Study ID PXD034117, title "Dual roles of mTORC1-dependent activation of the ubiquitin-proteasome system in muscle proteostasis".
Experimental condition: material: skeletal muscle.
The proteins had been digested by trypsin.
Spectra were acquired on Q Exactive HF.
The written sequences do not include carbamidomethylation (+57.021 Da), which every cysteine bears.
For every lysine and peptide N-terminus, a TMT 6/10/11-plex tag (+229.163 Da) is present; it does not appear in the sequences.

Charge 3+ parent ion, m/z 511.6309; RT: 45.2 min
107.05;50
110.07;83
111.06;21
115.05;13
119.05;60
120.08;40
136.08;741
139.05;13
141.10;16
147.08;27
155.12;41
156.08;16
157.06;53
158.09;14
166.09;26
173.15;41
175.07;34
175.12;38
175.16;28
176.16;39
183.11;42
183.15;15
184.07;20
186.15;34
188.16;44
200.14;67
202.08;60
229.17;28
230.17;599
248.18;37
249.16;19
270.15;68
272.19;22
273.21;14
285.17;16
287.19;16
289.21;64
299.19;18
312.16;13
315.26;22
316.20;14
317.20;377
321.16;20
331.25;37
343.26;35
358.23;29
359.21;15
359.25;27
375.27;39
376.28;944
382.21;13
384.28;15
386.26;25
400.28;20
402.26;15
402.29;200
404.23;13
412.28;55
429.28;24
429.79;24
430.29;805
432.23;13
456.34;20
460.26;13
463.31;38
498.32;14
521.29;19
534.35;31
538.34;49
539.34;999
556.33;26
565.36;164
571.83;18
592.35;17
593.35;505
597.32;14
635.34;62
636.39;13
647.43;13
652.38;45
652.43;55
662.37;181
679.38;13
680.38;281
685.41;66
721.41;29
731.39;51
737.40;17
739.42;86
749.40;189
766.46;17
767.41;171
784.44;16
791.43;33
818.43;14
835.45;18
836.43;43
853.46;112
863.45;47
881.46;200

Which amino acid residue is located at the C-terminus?
Lysine, symbol K.

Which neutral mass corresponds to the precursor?
It comes to 1531.871 Da, via (m/z − 1.00728) × 3.

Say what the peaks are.
y1 at 376.28; y2 at 539.34; y3 at 652.43; y4 at 766.46; b1 at 317.20; b2 at 430.29; b3 at 593.35; b4 at 680.38; b5 at 767.41; b6 at 881.46; y1-NH3 at 359.25; b2-H2O at 412.28; b4-H2O at 662.37; b5-H2O at 749.40; b6-H2O at 863.45; a1 at 289.21; a2 at 402.29; a3 at 565.36; a4 at 652.38; a5 at 739.42; a6 at 853.46; int SS-CO at 147.08; int SS-H2O at 157.06; int SS at 175.07; int SN-H2O at 184.07; int SN at 202.08; immonium Y at 136.08; intact tag at 230.17

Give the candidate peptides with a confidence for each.
SLYSSNIYK, 0.99

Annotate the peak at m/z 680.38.
m/z 680.38 is b4: the first 4 residues (SLYS), charge 1+.

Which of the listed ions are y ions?
y1, y2, y3 and y4.

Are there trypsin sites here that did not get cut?
There are none.

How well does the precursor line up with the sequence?
The theoretical value, m/z 511.6290, yields a relative error of +3.7 ppm.